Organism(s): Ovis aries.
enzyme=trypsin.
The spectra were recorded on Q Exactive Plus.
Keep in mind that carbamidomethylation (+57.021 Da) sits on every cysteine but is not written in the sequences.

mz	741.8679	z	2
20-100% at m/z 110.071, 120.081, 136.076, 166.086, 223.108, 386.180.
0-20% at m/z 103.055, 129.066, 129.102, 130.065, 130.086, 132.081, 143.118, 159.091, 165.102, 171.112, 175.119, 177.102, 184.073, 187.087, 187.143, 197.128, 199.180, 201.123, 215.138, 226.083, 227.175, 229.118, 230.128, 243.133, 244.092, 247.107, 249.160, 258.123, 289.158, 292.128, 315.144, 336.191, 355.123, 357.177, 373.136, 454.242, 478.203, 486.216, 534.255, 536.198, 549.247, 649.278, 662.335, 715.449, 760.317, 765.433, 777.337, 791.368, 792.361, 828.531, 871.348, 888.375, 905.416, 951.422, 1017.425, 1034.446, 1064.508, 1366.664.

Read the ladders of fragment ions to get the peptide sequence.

For the precursor at m/z 741.8679 in charge state 2+, the neutral mass is 1481.721 Da.

y ions read from the C-terminal end; the starting point is water plus a proton (19.018):
y1 166.086: +147.068 = F
y2 223.108: +57.022 = G
y3 336.191: +113.083 = L/I
MH+ exceeds the last y ion by 1146.54, corresponding to residues not identified by this step

b series, N-terminal end first, starting from the mass of a proton (1.007):
b2 258.123: +257.116 = tentatively A + W, or E + Q, order unknown
b3 386.180: +128.057 = Q
b4 549.247: +163.067 = Y
b5 662.335: +113.088 = L/I
b6 791.368: +129.033 = E
b7 905.416: +114.048 = N
b8 1034.446: +129.030 = E

Between the cleavages of b 1034.446 and y 336.191, by the precursor mass: 113.10 = L/I

What the steps support is (257.116 Da)QYLENELLGF; they leave the rest open. Each L may be isoleucine.

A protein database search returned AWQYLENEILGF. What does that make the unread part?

AW weighs 257.116, for the gap of 257.116.
Calculated mass 1481.719 Da; observed 1481.721 Da.

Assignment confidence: confident
Peak annotations: 166.086 = y1+, 223.108 = y2+, 336.191 = y3+, 258.123 = b2+, 386.180 = b3+, 549.247 = b4+, 662.335 = b5+, 791.368 = b6+, 905.416 = b7+, 1034.446 = b8+, 888.375 = b7-NH3+, 1017.425 = b8-NH3+, 230.128 = a2+, 143.118 = int LG-CO, 171.112 = int LG, 199.180 = int IL-CO, 215.138 = int LE-CO, 226.083 = int EN-H2O, 227.175 = int IL, 243.133 = int LE, 244.092 = int EN, 292.128 = int QY, 315.144 = int WQ, 355.123 = int ENE-H2O, 357.177 = int LEN, 373.136 = int ENE, 486.216 = int LENE, 534.255 = int QYLE, 120.081 = F immonium, 136.076 = Y immonium, 159.091 = W immonium